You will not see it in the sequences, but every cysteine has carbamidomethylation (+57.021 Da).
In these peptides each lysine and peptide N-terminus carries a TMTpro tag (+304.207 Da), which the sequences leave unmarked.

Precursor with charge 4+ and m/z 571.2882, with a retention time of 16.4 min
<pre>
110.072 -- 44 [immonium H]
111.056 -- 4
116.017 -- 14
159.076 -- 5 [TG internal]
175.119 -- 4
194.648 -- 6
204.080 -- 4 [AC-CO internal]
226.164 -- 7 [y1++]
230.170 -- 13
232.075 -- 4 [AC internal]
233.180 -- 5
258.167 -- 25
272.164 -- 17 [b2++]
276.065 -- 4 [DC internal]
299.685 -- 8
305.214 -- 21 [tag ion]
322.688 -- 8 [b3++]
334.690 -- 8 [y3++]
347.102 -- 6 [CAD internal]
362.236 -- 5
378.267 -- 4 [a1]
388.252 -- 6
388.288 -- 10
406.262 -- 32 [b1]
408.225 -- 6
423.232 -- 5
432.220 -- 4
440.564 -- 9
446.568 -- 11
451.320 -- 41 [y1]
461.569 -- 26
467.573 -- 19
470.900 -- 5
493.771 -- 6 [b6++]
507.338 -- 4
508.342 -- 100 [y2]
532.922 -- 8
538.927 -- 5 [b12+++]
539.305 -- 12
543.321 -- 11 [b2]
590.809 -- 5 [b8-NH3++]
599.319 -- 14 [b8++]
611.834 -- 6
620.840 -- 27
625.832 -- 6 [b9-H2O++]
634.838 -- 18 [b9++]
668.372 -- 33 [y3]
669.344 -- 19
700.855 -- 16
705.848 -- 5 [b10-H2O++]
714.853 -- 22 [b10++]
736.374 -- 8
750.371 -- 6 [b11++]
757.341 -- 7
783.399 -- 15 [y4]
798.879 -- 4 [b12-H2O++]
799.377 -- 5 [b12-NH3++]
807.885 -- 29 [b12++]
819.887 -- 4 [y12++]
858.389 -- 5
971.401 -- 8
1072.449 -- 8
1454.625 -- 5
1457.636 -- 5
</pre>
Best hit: THTGERPNACADCGK
Estimated probability: 99%
Could also be: n/a
Mods: only the fixed ones
Formula: C80[13C]14H154N26[15N]4O31S2
Calculated mass: 2281.1189 Da
Precursor error: +2.1 ppm
Bond coverage: 11 of 14
Protein: Zinc finger protein 787 (ZNF787, Q6DD87)
Residues: 87-101
Measured neutral mass: 2281.124 Da
Residues whose order the peaks leave open: G4-R6, P7-N8

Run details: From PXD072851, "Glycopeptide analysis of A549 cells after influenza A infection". The sample: organism: Homo sapiens; influenza A virus; strain: A549; material: cells; fraction: F13. Digest: trypsin. Fragmentation method: HCD.